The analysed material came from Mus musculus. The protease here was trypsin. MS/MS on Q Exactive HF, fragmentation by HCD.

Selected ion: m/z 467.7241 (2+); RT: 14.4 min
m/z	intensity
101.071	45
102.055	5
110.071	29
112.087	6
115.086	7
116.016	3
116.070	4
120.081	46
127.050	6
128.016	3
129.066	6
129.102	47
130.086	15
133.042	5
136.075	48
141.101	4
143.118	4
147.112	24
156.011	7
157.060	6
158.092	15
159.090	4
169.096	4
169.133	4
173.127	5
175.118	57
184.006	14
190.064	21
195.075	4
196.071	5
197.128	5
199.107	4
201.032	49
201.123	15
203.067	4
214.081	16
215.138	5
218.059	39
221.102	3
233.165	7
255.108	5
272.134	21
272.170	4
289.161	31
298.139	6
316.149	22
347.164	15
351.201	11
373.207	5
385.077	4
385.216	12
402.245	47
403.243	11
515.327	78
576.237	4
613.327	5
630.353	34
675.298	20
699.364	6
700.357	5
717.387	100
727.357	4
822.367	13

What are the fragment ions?
175.12 → y1 +R
289.16 → y2 +N
402.25 → y3 +L
515.33 → y4 +L
630.35 → y5 +D
717.39 → y6 +S
218.06 → b2 +GC[+57.0215]
158.09 → y1-NH3
272.13 → y2-NH3
385.22 → y3-NH3
613.33 → y5-NH3
700.36 → y6-NH3
190.06 → a2
203.07 → int SD
298.14 → int SDL-H2O
316.15 → int SDL
112.09 → Imm-R-NH3
133.04 → Imm-C(cam)

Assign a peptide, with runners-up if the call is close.
GC[+57.0215]SDLLNR [very high, 99%]

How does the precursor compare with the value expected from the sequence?
The theoretical m/z is 467.7242, which gives an error of -0.2 ppm.

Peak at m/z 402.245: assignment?
m/z: 402.245 | Ion: y3 | Description: the last 3 residues (LNR), charge 1+

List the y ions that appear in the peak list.
y1, y2, y3, y4, y5 and y6.